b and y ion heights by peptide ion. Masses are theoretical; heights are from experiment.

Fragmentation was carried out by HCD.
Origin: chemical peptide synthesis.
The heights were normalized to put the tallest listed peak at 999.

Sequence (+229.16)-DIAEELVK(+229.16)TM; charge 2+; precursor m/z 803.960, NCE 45
[1262.7228,10] = y(9)
[1149.6387,10] = y(8)
[999.5560,50] = b(7)
[949.5590,20] = y(6)
[900.4876,170] = b(6)
[820.5164,40] = y(5)
[787.4035,500] = b(5)
[707.4323,60] = y(4)
[678.9106,20] = b(8)^2+
[658.3609,320] = b(4)
[608.3639,140] = y(3)
[529.3184,240] = b(3)
[458.2812,290] = b(2)
[345.1971,999] = b(1)

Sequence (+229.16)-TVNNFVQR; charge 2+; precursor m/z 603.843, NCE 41
[904.5090,140] = b(6)
[876.4686,210] = y(7)
[805.4406,450] = b(5)
[663.3573,70] = y(5)
[658.3721,999] = b(4)
[549.3143,80] = y(4)
[544.3292,360] = b(3)
[430.2863,190] = b(2)
[331.2179,310] = b(1)
[303.1775,100] = y(2)
[175.1190,649] = y(1)

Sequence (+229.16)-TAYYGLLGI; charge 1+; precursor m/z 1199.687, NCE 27
[1068.5928,300] = b(8)
[1011.5712,999] = b(7)
[898.4872,919] = b(6)
[798.4396,10] = y(7)
[785.4031,360] = b(5)
[728.3817,450] = b(4)
[635.3763,20] = y(6)
[565.3184,400] = b(3)
[402.2550,210] = b(2)
[331.2179,100] = b(1)

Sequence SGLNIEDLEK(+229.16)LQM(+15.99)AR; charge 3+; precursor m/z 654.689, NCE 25
[938.0140,10] = y(14)^2+
[909.5032,20] = y(13)^2+
[858.9556,30] = b(13)^2+
[852.9612,490] = y(12)^2+
[842.4254,10] = b(8)
[795.9398,390] = y(11)^2+
[739.3978,999] = y(10)^2+
[721.4086,10] = b(11)^2+
[674.8765,270] = y(9)^2+
[664.8666,30] = b(10)^2+
[634.3341,70] = y(5)
[617.3630,120] = y(8)^2+
[614.3144,20] = b(6)
[560.8209,110] = y(7)^2+
[521.2501,60] = y(4)
[496.2997,90] = y(6)^2+
[485.2718,100] = b(5)
[393.1915,30] = y(3)
[372.1878,150] = b(4)
[258.1448,90] = b(3)
[246.1561,10] = y(2)
[175.1190,30] = y(1)
[145.0608,10] = b(2)

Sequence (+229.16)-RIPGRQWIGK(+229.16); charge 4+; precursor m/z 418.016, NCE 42
[860.5192,10] = y(5)
[809.5307,20] = b(5)
[732.4606,30] = y(4)
[653.4296,50] = b(4)
[647.3907,20] = b(9)^2+
[642.3929,30] = y(9)^2+
[585.8509,140] = y(8)^2+
[562.3380,40] = b(7)^2+
[546.3813,150] = y(3)
[537.3245,30] = y(7)^2+
[499.3554,20] = b(2)
[469.2983,40] = b(6)^2+
[433.2972,999] = y(2)
[431.9296,10] = b(9)^3+
[430.7632,10] = y(5)^2+
[405.2690,240] = b(5)^2+
[386.2713,100] = b(1)
[376.2757,210] = y(1)
[375.2277,20] = b(7)^3+
[327.2184,20] = b(4)^2+
[313.2013,30] = b(6)^3+
[270.5151,50] = b(5)^3+
[250.1813,10] = b(2)^2+
[193.6393,240] = b(1)^2+

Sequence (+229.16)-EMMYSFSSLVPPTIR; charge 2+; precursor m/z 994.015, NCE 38
[1628.8175,40] = y(14)
[1497.7770,40] = y(13)
[1404.6741,50] = b(10)
[1366.7366,100] = y(12)
[1305.6057,80] = b(9)
[1203.6732,130] = y(11)
[1192.5216,120] = b(8)
[1116.6411,70] = y(10)
[1105.4896,100] = b(7)
[1018.4575,100] = b(6)
[969.5728,110] = y(9)
[882.5407,70] = y(8)
[871.3891,240] = b(5)
[795.5087,60] = y(7)
[784.3571,270] = b(4)
[682.4246,80] = y(6)
[621.2938,500] = b(3)
[583.3562,999] = y(5)
[490.2533,699] = b(2)
[486.3035,100] = y(4)
[389.2507,20] = y(3)
[359.2128,899] = b(1)
[288.2030,100] = y(2)
[175.1190,480] = y(1)

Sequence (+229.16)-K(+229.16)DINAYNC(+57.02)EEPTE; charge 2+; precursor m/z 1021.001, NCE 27
[1695.8412,90] = b(10)
[1566.7987,30] = b(9)
[1277.7255,50] = b(7)
[1163.6825,70] = b(6)
[1000.6191,50] = b(5)
[947.4745,140] = b(12)^2+
[929.5820,40] = b(4)
[896.9506,80] = b(11)^2+
[878.3196,10] = y(7)
[848.4243,999] = b(10)^2+
[815.5391,20] = b(3)
[783.9030,250] = b(9)^2+
[764.2767,10] = y(6)
[719.3817,60] = b(8)^2+
[702.4550,60] = b(2)
[639.3663,40] = b(7)^2+
[587.4281,20] = b(1)
[582.3448,40] = b(6)^2+
[475.2035,30] = y(4)
[346.1609,390] = y(3)
[249.1081,90] = y(2)

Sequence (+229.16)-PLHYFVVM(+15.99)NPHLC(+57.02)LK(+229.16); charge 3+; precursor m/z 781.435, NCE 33
[1346.7129,90] = b(9)
[1257.6646,30] = y(8)
[1110.6292,130] = y(7)
[1085.6345,180] = b(7)
[996.5862,370] = y(6)
[986.5661,310] = b(6)
[951.9996,70] = y(13)^2+
[927.4733,50] = b(13)^2+
[899.5334,280] = y(5)
[887.4977,200] = b(5)
[883.4702,80] = y(12)^2+
[847.4579,60] = b(12)^2+
[801.9385,80] = y(11)^2+
[790.9159,210] = b(11)^2+
[762.4745,999] = y(4)
[740.4293,240] = b(4)
[728.4043,40] = y(10)^2+
[722.3864,100] = b(10)^2+
[678.8701,50] = y(9)^2+
[673.8600,200] = b(9)^2+
[649.3904,959] = y(3)
[629.3359,110] = y(8)^2+
[616.8386,230] = b(8)^2+
[577.3660,320] = b(3)
[555.8182,80] = y(7)^2+
[543.3209,200] = b(7)^2+
[498.7967,899] = y(6)^2+
[493.7867,539] = b(6)^2+
[489.3598,280] = y(2)
[450.2704,250] = y(5)^2+
[444.2525,450] = b(5)^2+
[440.3070,180] = b(2)
[376.2757,480] = y(1)
[370.7183,220] = b(4)^2+
[289.1866,40] = b(3)^2+

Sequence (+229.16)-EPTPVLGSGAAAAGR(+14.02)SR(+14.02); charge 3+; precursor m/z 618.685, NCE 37
[1297.7335,30] = y(14)
[1280.7048,20] = b(12)
[1101.6123,50] = y(12)
[1067.5934,20] = b(9)
[1010.5720,20] = b(8)
[988.5283,90] = y(11)
[931.5068,40] = y(10)
[923.5400,50] = b(7)
[866.5185,100] = b(6)
[844.4748,40] = y(9)
[833.4597,40] = b(16)^2+
[789.9437,30] = b(15)^2+
[753.4344,490] = b(5)
[748.4206,999] = y(16)^2+
[716.4162,70] = y(7)
[699.8942,60] = y(15)^2+
[649.3704,320] = y(14)^2+
[645.3791,60] = y(6)
[600.8440,20] = y(13)^2+
[574.3420,50] = y(5)
[557.3132,480] = b(3)
[551.3098,130] = y(12)^2+
[503.3048,40] = y(4)
[494.7678,90] = y(11)^2+
[466.2570,40] = y(10)^2+
[456.2656,30] = b(2)
[422.7410,70] = y(9)^2+
[394.2303,40] = y(8)^2+
[359.2128,619] = b(1)
[358.7117,50] = y(7)^2+
[323.1932,20] = y(6)^2+
[287.6746,30] = y(5)^2+
[276.1666,30] = y(2)
[189.1346,120] = y(1)

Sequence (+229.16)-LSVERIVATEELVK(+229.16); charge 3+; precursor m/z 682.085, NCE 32
[1018.5982,150] = y(7)
[947.5611,180] = y(6)
[851.5010,519] = y(13)^2+
[846.5134,150] = y(5)
[834.9903,290] = b(13)^2+
[785.4561,569] = b(12)^2+
[728.9141,759] = b(11)^2+
[717.4708,450] = y(4)
[693.9295,310] = y(10)^2+
[664.3928,699] = b(10)^2+
[658.3973,320] = b(4)
[599.8715,120] = b(9)^2+
[588.4282,599] = y(3)
[549.3477,230] = b(8)^2+
[529.3547,130] = b(3)
[513.8291,180] = b(7)^2+
[475.3441,759] = y(2)
[464.2949,130] = b(6)^2+
[407.7528,310] = b(5)^2+
[376.2757,999] = y(1)
[343.2543,250] = b(1)

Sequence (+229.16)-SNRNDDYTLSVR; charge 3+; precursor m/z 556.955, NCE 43
[1082.5112,30] = y(9)
[968.4683,30] = y(8)
[931.4431,20] = b(6)
[853.4414,90] = y(7)
[747.8729,20] = b(11)^2+
[738.4145,230] = y(6)
[698.3387,40] = b(10)^2+
[676.8313,10] = y(11)^2+
[654.8227,60] = b(9)^2+
[619.8098,10] = y(10)^2+
[598.2807,160] = b(8)^2+
[587.3463,10] = b(3)
[575.3511,180] = y(5)
[547.7568,130] = b(7)^2+
[474.3035,210] = y(4)
[466.2252,779] = b(6)^2+
[431.2452,140] = b(2)
[408.7117,490] = b(5)^2+
[361.2194,250] = y(3)
[351.1982,100] = b(4)^2+
[317.2022,130] = b(1)
[294.1768,210] = b(3)^2+
[274.1874,110] = y(2)
[175.1190,999] = y(1)

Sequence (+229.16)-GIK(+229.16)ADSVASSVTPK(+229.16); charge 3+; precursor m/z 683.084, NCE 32
[1104.6462,140] = y(9)
[918.5458,140] = y(7)
[847.5087,200] = y(6)
[787.9614,460] = b(12)^2+
[760.4766,120] = y(5)
[737.4375,270] = b(11)^2+
[687.9033,360] = b(10)^2+
[673.4446,140] = y(4)
[644.3873,320] = b(9)^2+
[600.8713,450] = b(8)^2+
[574.3762,410] = y(3)
[565.3527,280] = b(7)^2+
[515.8185,170] = b(6)^2+
[473.3285,759] = y(2)
[472.3025,999] = b(5)^2+
[376.2757,220] = y(1)
[287.6917,50] = y(3)^2+